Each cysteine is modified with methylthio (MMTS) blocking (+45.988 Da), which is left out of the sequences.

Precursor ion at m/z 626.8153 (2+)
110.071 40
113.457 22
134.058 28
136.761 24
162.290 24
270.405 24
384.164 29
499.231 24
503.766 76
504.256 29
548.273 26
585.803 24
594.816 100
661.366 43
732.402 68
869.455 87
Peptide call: M(ox)VHHALSSAQR
Confidence: confident, 99%
Molecular formula: C51H85N19O16S
Precursor error: +1.4 ppm
Protein match: Atlastin GTPase 2 (Atl2, A0A0G2JZY7)
Location: 557-567
Taxon: Rattus norvegicus
Assigned peaks: Imm-H at 110.071, b_3 at 384.164, y_9++ at 503.766, y_5 at 548.273, p-CH4SO++ at 594.816, y_6 at 661.366, y_7 at 732.402, y_8 at 869.455

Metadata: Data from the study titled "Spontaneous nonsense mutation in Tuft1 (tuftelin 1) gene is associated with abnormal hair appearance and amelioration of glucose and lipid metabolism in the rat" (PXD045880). The sample was sourced from Rattus norvegicus. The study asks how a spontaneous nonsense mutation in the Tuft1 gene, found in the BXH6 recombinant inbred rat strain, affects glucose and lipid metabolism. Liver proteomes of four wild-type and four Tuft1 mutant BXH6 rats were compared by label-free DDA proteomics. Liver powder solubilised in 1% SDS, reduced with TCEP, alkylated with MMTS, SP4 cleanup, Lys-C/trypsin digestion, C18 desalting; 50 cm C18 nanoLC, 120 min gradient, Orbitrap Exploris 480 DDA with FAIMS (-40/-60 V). The sample: strain: BXH6 recombinant inbred; material: liver; genotype: Tuft1 nonsense mutant. The digest was prepared with trypsin. Mass spectrometer Orbitrap Exploris 480, fragmentation HCD.